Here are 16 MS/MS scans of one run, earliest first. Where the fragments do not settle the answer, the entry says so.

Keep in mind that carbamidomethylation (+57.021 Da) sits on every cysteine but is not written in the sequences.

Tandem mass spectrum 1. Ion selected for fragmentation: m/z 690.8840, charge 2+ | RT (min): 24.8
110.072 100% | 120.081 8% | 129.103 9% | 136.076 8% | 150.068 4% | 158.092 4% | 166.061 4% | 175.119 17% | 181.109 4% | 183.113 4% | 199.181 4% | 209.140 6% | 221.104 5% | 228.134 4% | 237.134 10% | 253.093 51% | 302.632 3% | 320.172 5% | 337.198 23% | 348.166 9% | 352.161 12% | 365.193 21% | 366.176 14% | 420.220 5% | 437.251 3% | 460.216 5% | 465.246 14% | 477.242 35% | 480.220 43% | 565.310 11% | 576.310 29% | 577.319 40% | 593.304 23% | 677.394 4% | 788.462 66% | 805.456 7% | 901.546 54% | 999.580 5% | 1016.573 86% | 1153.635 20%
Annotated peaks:
- 175.119: y1 +R
- 420.220: y4 +GST
- 477.242: y5 +G
- 576.310: y6 +V
- 788.462: y8 +VL
- 901.546: y9 +I
- 1016.573: y10 +D
- 1153.635: y11 +H
- 577.319: y11 2+
- 228.134: b3 +GAV
- 365.193: b4 +H
- 480.220: b5 +D
- 593.304: b6 +I
- 805.456: b8 +VL
- 158.092: y1-NH3
- 460.216: y5-NH3
- 337.198: a4
- 565.310: a6
- 209.140: int. VH-CO
- 237.134: int. VH
- 253.093: int. HD
- 352.161: int. VHD
- 366.176: int. HDI
- 465.246: int. VHDI
- 110.072: immonium H
First choice: GAVHDIVLVGGSTR
Assignment confidence: very high
Formula: C59H101N19O19; Calculated monoisotopic mass: 1379.7521 Da; Share of listed intensity explained: 90%; Taxon: Echinococcus multilocularis

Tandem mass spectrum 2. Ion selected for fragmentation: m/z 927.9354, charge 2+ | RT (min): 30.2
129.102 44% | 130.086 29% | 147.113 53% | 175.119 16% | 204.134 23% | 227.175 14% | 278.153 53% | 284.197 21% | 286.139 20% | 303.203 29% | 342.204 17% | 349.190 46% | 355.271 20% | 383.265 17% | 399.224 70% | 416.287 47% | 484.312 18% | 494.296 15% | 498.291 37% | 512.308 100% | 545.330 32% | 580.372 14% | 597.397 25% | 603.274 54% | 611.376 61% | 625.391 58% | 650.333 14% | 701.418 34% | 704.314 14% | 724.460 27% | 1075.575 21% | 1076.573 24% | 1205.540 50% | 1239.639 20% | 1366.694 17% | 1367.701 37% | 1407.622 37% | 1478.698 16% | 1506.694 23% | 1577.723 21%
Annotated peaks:
- 147.113: y1 +K
- 278.153: y2 +M
- 349.190: y3 +A
- 650.333: y6 +MAV
- 1205.540: b10
- 603.274: b10 2+
- 1407.622: b12 +MA
- 704.314: b12 2+
- 1506.694: b13 +V
- 1577.723: b14 +A
- 129.102: y1-H2O
- 130.086: y1-NH3
- 1478.698: a13
First choice: LAEQAERYEDMAVAMK
Assignment confidence: high
Formula: C78H127N21O27S2; Calculated monoisotopic mass: 1853.8652 Da; Share of listed intensity explained: 35%

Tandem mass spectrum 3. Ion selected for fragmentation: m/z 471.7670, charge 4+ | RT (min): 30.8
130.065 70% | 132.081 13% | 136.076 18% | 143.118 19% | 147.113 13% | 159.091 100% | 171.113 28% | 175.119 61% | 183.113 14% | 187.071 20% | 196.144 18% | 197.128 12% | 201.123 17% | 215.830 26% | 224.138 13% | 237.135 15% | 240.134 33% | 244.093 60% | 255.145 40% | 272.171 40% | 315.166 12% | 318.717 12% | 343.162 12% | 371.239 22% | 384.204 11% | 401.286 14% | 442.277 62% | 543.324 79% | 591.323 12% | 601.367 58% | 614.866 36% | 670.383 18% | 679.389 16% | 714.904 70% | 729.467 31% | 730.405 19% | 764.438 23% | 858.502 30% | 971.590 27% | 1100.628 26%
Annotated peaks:
- 175.119: y1 +R
- 401.286: y3 +LL
- 601.367: y5 +EA
- 729.467: y6 +K
- 858.502: y7 +E
- 971.590: y8 +L
- 1100.628: y9 +E
- 614.866: y10 2+ +K
- 679.389: y11 2+ +E
- 714.904: y12 2+ +A
- 764.438: y13 2+ +V
- 171.113: b2 +LG
- 670.383: y11-H2O 2+
- 384.204: b8-NH3 2+
- 143.118: a2
- 244.093: int. GGE
- 343.162: int. GGEV
First choice: LGGEVAEKELEKEALLR
Assignment confidence: very high
Formula: C82H142N22O28; Calculated monoisotopic mass: 1883.0364 Da; Share of listed intensity explained: 44%; Taxon: Echinococcus multilocularis

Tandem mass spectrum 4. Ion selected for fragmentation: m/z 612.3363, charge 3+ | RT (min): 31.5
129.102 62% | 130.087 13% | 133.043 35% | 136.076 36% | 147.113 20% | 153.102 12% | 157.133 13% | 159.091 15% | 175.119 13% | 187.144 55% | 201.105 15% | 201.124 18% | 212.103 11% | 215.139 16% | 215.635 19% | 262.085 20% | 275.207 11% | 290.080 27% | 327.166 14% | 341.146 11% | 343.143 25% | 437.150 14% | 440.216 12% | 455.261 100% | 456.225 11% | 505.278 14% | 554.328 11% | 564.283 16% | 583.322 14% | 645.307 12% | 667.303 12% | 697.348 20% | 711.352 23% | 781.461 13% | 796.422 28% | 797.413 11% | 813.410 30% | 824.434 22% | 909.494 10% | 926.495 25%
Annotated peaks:
- 147.113: y1 +K
- 583.322: y5
- 813.410: y7 +TE
- 926.495: y8 +L
- 697.348: b6
- 796.422: b7 +V
- 909.494: b8 +L
- 455.261: b8 2+
- 129.102: y1-H2O
- 130.087: y1-NH3
- 711.352: b13-NH3 2+
- 201.124: a2
- 341.146: int. PEN
- 440.216: int. PENV
First choice: DLKPENVLLTEEGHIK
Assignment confidence: high
Formula: C81H135N21O27; Calculated monoisotopic mass: 1833.9836 Da; Share of listed intensity explained: 45%; Taxon: Echinococcus multilocularis

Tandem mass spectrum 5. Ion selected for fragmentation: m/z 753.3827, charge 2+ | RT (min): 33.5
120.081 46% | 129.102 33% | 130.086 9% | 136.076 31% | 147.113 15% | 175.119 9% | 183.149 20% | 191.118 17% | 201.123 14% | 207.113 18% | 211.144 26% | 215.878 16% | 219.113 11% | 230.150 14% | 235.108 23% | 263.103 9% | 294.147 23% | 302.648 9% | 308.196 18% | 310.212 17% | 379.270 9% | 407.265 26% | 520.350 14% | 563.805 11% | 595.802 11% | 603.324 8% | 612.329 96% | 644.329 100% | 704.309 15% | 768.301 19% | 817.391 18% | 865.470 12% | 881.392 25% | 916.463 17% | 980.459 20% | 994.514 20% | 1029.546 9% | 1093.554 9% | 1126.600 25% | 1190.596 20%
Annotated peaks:
- 147.113: y1 +K
- 294.147: y2 +M[+15.9949]
- 768.301: y6
- 881.392: y7 +I
- 980.459: y8 +V
- 1093.554: y9 +L
- 1190.596: y10 +P
- 595.802: y10 2+
- 644.329: y11 2+ +P
- 219.113: b2 +FA
- 129.102: y1-H2O
- 130.086: y1-NH3
- 230.150: y2-CH4SO
- 704.309: y6-CH4SO
- 817.391: y7-CH4SO
- 916.463: y8-CH4SO
- 1029.546: y9-CH4SO
- 1126.600: y10-CH4SO
- 563.805: y10-CH4SO 2+
- 612.329: y11-CH4SO 2+
- 191.118: a2
- 308.196: int. PPL
- 310.212: int. PLV
- 407.265: int. PPLV
- 520.350: int. PPLVI
- 120.081: immonium F
First choice: FAPPLVISEEEM[+15.9949]K
Assignment confidence: very high
Formula: C68H108N14O22S; Calculated monoisotopic mass: 1504.7483 Da; Share of listed intensity explained: 74%; Taxon: Echinococcus multilocularis

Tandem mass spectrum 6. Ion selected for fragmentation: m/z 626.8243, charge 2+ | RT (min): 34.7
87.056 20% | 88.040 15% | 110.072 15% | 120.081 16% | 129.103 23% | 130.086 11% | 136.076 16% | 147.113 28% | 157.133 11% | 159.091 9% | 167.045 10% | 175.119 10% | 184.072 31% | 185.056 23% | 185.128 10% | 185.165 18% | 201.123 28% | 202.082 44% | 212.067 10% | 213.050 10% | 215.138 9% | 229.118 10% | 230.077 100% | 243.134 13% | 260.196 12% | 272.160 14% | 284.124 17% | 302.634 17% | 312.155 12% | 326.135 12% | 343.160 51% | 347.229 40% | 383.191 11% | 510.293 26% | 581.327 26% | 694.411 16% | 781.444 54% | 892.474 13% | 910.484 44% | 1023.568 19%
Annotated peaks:
- 147.113: y1 +K
- 260.196: y2 +I
- 347.229: y3 +S
- 510.293: y4 +Y
- 581.327: y5 +A
- 694.411: y6 +L
- 781.444: y7 +S
- 910.484: y8 +E
- 1023.568: y9 +L
- 230.077: b2 +ND
- 343.160: b3 +L
- 129.103: y1-H2O
- 130.086: y1-NH3
- 892.474: y8-H2O
- 212.067: b2-H2O
- 213.050: b2-NH3
- 326.135: b3-NH3
- 87.056: a1
- 202.082: a2
- 157.133: int. LA-CO
- 185.128: int. LA
- 201.123: int. SL
- 215.138: int. LE-CO
- 229.118: int. DL
- 243.134: int. LE
- 272.160: int. SLA
- 88.040: immonium D
- 136.076: immonium Y
First choice: NDLESLAYSIK
Assignment confidence: very high
Formula: C55H89N13O20; Calculated monoisotopic mass: 1251.6347 Da; Share of listed intensity explained: 78%

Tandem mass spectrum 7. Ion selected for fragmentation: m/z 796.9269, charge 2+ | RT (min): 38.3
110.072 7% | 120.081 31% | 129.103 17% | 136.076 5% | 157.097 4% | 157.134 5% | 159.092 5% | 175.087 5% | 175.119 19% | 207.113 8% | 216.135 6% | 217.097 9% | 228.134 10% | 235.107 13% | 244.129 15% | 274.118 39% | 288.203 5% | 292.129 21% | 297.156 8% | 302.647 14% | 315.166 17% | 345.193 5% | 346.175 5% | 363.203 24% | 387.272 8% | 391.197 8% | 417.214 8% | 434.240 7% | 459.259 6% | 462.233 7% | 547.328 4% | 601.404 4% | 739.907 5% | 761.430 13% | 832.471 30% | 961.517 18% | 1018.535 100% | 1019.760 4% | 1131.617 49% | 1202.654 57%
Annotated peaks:
- 175.119: y1 +R
- 288.203: y2 +L
- 387.272: y3 +V
- 601.404: y5 +TI
- 761.430: y6 +C
- 832.471: y7 +A
- 961.517: y8 +E
- 1018.535: y9 +G
- 1131.617: y10 +L
- 1202.654: y11 +A
- 235.107: b2 +FS
- 292.129: b3 +G
- 391.197: b4 +V
- 462.233: b5 +A
- 217.097: b2-H2O
- 274.118: b3-H2O
- 207.113: a2
- 363.203: a4
- 434.240: a5
- 129.103: int. GV-CO
- 157.097: int. GV
- 228.134: int. GVA
- 244.129: int. SGV
- 315.166: int. SGVA
- 120.081: immonium F
First choice: FSGVALGEACTIVLR
Assignment confidence: very high
Formula: C70H117N19O21S; Calculated monoisotopic mass: 1591.8392 Da; Share of listed intensity explained: 85%; Taxon: Echinococcus multilocularis

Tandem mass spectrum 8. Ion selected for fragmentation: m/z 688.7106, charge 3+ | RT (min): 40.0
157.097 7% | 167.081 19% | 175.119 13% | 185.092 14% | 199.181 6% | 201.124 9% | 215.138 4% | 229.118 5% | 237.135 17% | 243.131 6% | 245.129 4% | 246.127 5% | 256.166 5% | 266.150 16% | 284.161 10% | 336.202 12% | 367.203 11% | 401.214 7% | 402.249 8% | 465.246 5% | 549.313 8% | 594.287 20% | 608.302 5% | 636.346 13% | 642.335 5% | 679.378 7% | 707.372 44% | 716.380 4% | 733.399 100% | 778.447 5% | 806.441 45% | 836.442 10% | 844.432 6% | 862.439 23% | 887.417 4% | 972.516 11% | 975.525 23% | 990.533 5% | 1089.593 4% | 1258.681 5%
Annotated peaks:
- 175.119: y1 +R
- 402.249: y4 +GIG
- 549.313: y5 +F
- 636.346: y6 +S
- 733.399: y7 +P
- 367.203: y7 2+
- 862.439: y8 +E
- 975.525: y9 +I
- 1258.681: y12 +PSV
- 679.378: y13 2+ +V
- 237.135: b2 +VH
- 336.202: b3 +V
- 465.246: b4 +E
- 594.287: b5 +E
- 707.372: b6 +I
- 806.441: b7 +V
- 990.533: b9 +PS
- 1089.593: b10 +V
- 844.432: y8-H2O
- 972.516: b9-H2O
- 778.447: a7
- 157.097: int. PS-CO
- 167.081: int. PS-H2O
- 185.092: int. PS
- 201.124: int. VE-CO
- 229.118: int. VE
- 266.150: int. VPS-H2O
- 284.161: int. VPS
First choice: VHVEEIVPSVIEPSFGIGR
Assignment confidence: very high
Formula: C94H150N24O28; Calculated monoisotopic mass: 2063.1051 Da; Share of listed intensity explained: 87%; Taxon: Echinococcus multilocularis

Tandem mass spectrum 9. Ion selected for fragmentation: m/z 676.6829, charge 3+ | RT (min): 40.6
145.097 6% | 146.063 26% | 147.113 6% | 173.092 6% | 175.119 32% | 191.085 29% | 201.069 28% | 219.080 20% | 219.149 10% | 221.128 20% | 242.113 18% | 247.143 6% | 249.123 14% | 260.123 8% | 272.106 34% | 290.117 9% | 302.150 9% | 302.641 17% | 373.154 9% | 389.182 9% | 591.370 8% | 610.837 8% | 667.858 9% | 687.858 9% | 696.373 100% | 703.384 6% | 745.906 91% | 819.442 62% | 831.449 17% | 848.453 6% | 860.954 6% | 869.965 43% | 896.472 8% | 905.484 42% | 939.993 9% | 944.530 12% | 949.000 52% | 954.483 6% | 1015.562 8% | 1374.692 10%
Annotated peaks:
- 175.119: y1 +R
- 591.370: y4 +LFR
- 610.837: y10 2+
- 667.858: y11 2+ +N
- 696.373: y12 2+ +G
- 745.906: y13 2+ +V
- 819.442: y14 2+ +F
- 869.965: y15 2+ +T
- 905.484: y16 2+ +A
- 949.000: y17 2+ +S
- 219.080: b2 +MS
- 290.117: b3 +A
- 703.384: y5-NH3
- 831.449: y6-NH3
- 944.530: y7-NH3
- 1015.562: y8-NH3
- 687.858: y12-NH3 2+
- 860.954: y15-H2O 2+
- 896.472: y16-H2O 2+
- 939.993: y17-H2O 2+
- 201.069: b2-H2O
- 272.106: b3-H2O
- 373.154: b4-H2O
- 191.085: a2
- 145.097: int. AT-CO
- 173.092: int. AT
- 219.149: int. FV-CO
- 221.128: int. TF-CO
- 242.113: int. SAT-H2O
- 247.143: int. FV
- 249.123: int. TF
- 260.123: int. SAT
First choice: MSATFVGNSTAIQELFRR
Assignment confidence: very high
Formula: C88H142N26O27S; Calculated monoisotopic mass: 2027.0258 Da; Share of listed intensity explained: 89%; Taxon: Echinococcus multilocularis

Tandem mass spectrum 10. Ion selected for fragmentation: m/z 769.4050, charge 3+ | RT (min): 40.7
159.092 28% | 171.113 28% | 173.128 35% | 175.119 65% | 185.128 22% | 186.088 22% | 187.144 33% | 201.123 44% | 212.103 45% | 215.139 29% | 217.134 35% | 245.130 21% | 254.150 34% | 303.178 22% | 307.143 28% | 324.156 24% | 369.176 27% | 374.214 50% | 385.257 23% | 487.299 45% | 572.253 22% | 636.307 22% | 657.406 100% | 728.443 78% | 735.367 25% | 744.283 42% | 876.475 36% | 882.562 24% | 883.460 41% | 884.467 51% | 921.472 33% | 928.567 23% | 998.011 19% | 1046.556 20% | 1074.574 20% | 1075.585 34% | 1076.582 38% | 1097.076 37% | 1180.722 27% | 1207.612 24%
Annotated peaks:
- 307.143: y2 +CK
- 636.307: y5 +DLT
- 735.367: y6 +V
- 921.472: y8 +SV
- 215.139: b2 +LT
- 876.475: b8
- 1074.574: b10 +PT
- 254.150: b3-H2O
- 884.467: b17-H2O 2+
- 187.144: a2
First choice: LTGMAFRVPTPDVSVVDLTCK
Assignment confidence: low
Alternative assignments: LTGMAFRVPTPNVSVVDLTCK at M+1 (very low)
The fragments do not clearly separate these candidates.

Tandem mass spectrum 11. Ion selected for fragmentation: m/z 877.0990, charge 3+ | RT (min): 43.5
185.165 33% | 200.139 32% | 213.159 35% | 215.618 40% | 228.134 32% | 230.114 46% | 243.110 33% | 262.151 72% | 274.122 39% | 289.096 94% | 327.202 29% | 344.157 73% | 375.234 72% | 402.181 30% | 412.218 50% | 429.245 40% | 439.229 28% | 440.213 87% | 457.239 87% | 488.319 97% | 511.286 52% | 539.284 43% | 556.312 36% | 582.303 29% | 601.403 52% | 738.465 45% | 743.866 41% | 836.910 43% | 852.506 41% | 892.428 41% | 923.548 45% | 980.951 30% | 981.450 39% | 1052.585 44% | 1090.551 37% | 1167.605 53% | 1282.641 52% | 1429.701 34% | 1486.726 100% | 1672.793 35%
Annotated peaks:
- 262.151: y2 +SR
- 375.234: y3 +L
- 488.319: y4 +L
- 601.403: y5 +L
- 738.465: y6 +H
- 852.506: y7 +N
- 923.548: y8 +A
- 1052.585: y9 +E
- 1167.605: y10 +D
- 1282.641: y11 +D
- 1429.701: y12 +F
- 1486.726: y13 +G
- 743.866: y13 2+
- 1672.793: y14 +W
- 836.910: y14 2+
- 980.951: y16 2+ +CQ
- 230.114: b3 +TGA
- 344.157: b4 +N
- 457.239: b5 +L
- 556.312: b6 +V
- 892.428: y15-NH3 2+
- 439.229: b5-H2O
- 440.213: b5-NH3
- 539.284: b6-NH3
- 429.245: a5
- 185.165: int. LV-CO
- 200.139: int. NL-CO
- 213.159: int. LV
- 228.134: int. NL
- 243.110: int. GAN
- 274.122: int. IC
- 289.096: int. CQ
- 327.202: int. NLV
- 402.181: int. ICQ
- 981.450: y16 2+ isotope
First choice: TGANLVICQWGFDDEANHLLLSR
Assignment confidence: very high
Formula: C115H177N33O36S; Calculated monoisotopic mass: 2628.2755 Da; Share of listed intensity explained: 89%; Taxon: Echinococcus multilocularis

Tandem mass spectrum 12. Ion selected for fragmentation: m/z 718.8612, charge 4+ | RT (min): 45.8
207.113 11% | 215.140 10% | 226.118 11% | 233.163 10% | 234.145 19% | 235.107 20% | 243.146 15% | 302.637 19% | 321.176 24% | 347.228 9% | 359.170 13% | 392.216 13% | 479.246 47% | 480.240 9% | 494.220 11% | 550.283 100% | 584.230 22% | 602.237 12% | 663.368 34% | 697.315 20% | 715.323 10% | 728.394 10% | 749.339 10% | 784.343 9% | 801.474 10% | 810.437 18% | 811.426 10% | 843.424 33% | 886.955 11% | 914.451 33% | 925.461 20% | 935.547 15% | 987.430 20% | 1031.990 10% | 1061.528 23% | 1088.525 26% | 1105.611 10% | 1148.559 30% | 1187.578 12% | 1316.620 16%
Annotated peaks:
- 234.145: y2 +SK
- 321.176: y3 +S
- 392.216: y4 +A
- 479.246: y5 +S
- 550.283: y6 +A
- 663.368: y7 +L
- 810.437: y8 +F
- 925.461: y9 +D
- 1088.525: y10 +Y
- 1187.578: y11 +V
- 1316.620: y12 +E
- 886.955: y16 2+
- 602.237: b6
- 715.323: b7 +I
- 987.430: b10 +SNA
- 494.220: b10 2+
- 843.424: b16 2+
- 1031.990: b19 2+ +VYD
- 235.107: b5-H2O 2+
- 584.230: b6-H2O
- 697.315: b7-H2O
- 784.343: b8-H2O
- 215.140: int. LT
- 243.146: int. NK
First choice: EGGDKDISNALTINKEVYDFLASASSK
Assignment confidence: very high
Formula: C124H198N32O46; Calculated monoisotopic mass: 2871.4138 Da; Share of listed intensity explained: 70%; Taxon: Echinococcus multilocularis

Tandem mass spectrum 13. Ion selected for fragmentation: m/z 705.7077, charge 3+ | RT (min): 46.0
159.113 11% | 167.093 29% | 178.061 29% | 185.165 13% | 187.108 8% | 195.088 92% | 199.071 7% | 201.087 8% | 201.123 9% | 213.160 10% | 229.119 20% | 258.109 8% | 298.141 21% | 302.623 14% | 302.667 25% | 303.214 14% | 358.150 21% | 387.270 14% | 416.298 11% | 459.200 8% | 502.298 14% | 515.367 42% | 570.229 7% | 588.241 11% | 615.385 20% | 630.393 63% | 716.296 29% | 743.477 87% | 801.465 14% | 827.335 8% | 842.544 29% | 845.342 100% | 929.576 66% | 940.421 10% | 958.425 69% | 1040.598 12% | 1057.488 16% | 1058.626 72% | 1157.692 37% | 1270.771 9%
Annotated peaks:
- 303.214: y2 +RK
- 416.298: y3 +I
- 515.367: y4 +V
- 630.393: y5 +D
- 743.477: y6 +L
- 842.544: y7 +V
- 929.576: y8 +S
- 1058.626: y9 +E
- 1157.692: y10 +V
- 1270.771: y11 +L
- 195.088: b2 +GH
- 358.150: b3 +Y
- 459.200: b4 +T
- 588.241: b5 +E
- 716.296: b7 +GA
- 845.342: b8 +E
- 958.425: b9 +L
- 1057.488: b10 +V
- 570.229: b5-H2O
- 827.335: b8-H2O
- 940.421: b9-H2O
- 167.093: a2
- 159.113: int. SV-CO
- 185.165: int. LV-CO
- 187.108: int. SV
- 201.087: int. AE
- 201.123: int. VE-CO
- 213.160: int. LV
- 229.119: int. VE
- 258.109: int. EGA
First choice: GHYTEGAELVESVLDVIRK
Assignment confidence: very high
Formula: C93H151N25O31; Calculated monoisotopic mass: 2114.1008 Da; Share of listed intensity explained: 84%

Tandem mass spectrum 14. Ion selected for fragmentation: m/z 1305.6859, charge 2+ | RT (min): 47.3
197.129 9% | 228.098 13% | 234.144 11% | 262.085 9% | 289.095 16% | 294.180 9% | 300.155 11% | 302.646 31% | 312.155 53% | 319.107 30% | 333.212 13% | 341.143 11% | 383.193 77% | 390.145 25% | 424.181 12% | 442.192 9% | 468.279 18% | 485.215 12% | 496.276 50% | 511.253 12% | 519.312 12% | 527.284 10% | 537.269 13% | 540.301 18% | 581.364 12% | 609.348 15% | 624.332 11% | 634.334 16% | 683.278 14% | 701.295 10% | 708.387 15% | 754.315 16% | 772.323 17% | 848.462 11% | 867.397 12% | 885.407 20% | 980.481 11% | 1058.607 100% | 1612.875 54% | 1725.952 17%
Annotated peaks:
- 234.144: y2 +SK
- 333.212: y3 +V
- 519.312: y5 +SV
- 634.334: y6 +D
- 848.462: y8 +TI
- 1058.607: y10 +PL
- 1612.875: y15
- 1725.952: y16 +L
- 262.085: b2 +TC
- 319.107: b3 +G
- 390.145: b4 +A
- 701.295: b7 +PVD
- 772.323: b8 +A
- 885.407: b9 +I
- 683.278: b7-H2O
- 754.315: b8-H2O
- 867.397: b9-H2O
- 980.481: b10-H2O
- 197.129: int. PV
- 289.095: int. CGA
- 300.155: int. DAI
- 312.155: int. PVD
- 341.143: int. PEN
- 383.193: int. APVD
- 442.192: int. PENT
- 496.276: int. PVDAI
- 540.301: int. PLTID
First choice: TCGAPVDAILPENTIPLTIDSVVSK
Assignment confidence: very high
Formula: C114H192N28O39S; Calculated monoisotopic mass: 2609.3622 Da; Share of listed intensity explained: 78%; Taxon: Echinococcus multilocularis

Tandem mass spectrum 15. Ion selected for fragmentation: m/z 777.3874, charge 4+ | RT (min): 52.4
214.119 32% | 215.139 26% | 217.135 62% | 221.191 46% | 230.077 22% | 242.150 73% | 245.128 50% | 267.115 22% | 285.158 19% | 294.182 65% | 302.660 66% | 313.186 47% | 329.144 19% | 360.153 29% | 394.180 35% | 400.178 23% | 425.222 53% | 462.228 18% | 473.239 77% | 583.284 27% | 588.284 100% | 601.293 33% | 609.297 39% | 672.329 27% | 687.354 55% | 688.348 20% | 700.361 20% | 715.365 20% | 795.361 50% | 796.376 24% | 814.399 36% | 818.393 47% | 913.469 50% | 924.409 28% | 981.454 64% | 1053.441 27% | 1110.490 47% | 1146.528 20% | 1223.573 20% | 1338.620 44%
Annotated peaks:
- 294.182: y2 +FK
- 425.222: y3 +M
- 588.284: y4 +Y
- 687.354: y5 +V
- 818.393: y6 +M
- 981.454: y7 +Y
- 1110.490: y8 +E
- 1223.573: y9 +L
- 1338.620: y10 +D
- 242.150: b3 +AAV
- 313.186: b4 +A
- 601.293: b7 +SNS
- 700.361: b8 +V
- 814.399: b9 +N
- 913.469: b10 +V
- 583.284: b7-H2O
- 214.119: int. VN
- 217.135: int. PF-CO
- 230.077: int. ND
- 245.128: int. PF
- 329.144: int. VND
- 360.153: int. DPF
- 394.180: int. YMV
- 473.239: int. DPFI
- 715.365: int. PFIDLE
First choice: AAVASNSVNVVAVNDPFIDLEYMVYMFK
Assignment confidence: very high
Formula: C142H216N32O42S2; Calculated monoisotopic mass: 3105.5191 Da; Share of listed intensity explained: 71%
Probably co-isolated: AFVHWYVGEGMEEGEFSEAR (3+), giving y4 462.228, y5 609.297, y7 795.361, y8 924.409, y9 1053.441, b10 1146.528

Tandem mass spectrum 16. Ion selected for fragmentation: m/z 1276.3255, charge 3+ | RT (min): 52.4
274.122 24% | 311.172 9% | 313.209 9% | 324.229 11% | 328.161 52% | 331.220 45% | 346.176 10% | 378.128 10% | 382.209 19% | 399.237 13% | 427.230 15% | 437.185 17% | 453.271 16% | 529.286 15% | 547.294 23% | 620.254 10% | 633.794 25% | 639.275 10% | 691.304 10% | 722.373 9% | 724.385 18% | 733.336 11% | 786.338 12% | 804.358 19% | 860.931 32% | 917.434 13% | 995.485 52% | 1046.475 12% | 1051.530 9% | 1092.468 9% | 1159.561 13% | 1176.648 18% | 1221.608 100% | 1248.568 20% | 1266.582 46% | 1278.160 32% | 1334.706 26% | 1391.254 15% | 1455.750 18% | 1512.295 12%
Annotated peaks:
- 331.220: y2 +RR
- 547.294: y4 +TD
- 1266.582: y12
- 633.794: y12 2+
- 691.304: y13 2+ +D
- 860.931: y16 2+ +III
- 995.485: y19 2+ +PGD
- 1221.608: y23 2+
- 1278.160: y24 2+ +I
- 1334.706: y25 2+ +L
- 1391.254: y26 2+ +I
- 1455.750: y27 2+ +E
- 1512.295: y28 2+ +I
- 328.161: b4
- 427.230: b5 +V
- 804.358: b8 +DDF
- 917.434: b9 +I
- 1046.475: b10 +E
- 1159.561: b11 +I
- 313.209: y2-H2O
- 529.286: y4-H2O
- 1248.568: y12-H2O
- 639.275: b7-H2O
- 786.338: b8-H2O
- 399.237: a5
- 324.229: int. LIP
- 378.128: int. DDF
- 453.271: int. PLLE
First choice: AGQAVDDFIEILIPLLEPGDIIIDGGNSAFADTDRR
Assignment confidence: high
Formula: C169H268N44O57; Calculated monoisotopic mass: 3825.9425 Da; Share of listed intensity explained: 81%; Taxon: Echinococcus multilocularis

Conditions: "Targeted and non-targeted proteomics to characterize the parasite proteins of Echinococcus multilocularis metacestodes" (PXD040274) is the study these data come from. Source organism: Echinococcus multilocularis. Recorded for this sample: material: metacestode vesicle tissue; method: nanoLC C18, Q Exactive, data-dependent label-free. The peptides result from digestion with trypsin. The technique used to fragment the peptides was HCD.